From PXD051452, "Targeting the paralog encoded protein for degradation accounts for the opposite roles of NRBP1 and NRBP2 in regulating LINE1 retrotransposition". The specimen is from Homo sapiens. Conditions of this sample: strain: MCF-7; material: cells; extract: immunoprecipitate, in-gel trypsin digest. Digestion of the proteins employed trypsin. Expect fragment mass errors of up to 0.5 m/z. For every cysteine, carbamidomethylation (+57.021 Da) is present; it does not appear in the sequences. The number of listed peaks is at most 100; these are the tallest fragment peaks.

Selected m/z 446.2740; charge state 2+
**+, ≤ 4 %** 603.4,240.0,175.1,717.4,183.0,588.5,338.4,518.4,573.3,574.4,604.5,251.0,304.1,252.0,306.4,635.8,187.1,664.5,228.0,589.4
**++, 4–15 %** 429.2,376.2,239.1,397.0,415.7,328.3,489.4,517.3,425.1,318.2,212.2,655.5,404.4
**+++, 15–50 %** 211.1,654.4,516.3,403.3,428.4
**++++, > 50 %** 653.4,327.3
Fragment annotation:
- y(1) +R, 175.1
- y(2) +E, 304.1
- y(3) +V, 403.3
- y(4) +L, 516.3
- y(5) +H, 653.4
- y(5)++, 327.3
- b(2) +(+26.02)-VI, 239.1
- b(3) +H, 376.2
- b(4) +L, 489.4
- b(5) +V, 588.5
- b(6) +E, 717.4
- a(2), 211.1
- y(3) M+1, 404.4
- y(4) M+1, 517.3
- b(5) M+1, 589.4
- y(5) M+1, 654.4
Possible peptides:
- (+26.02)-VIHLVER (leaning)
Neutral mass: 890.533 Da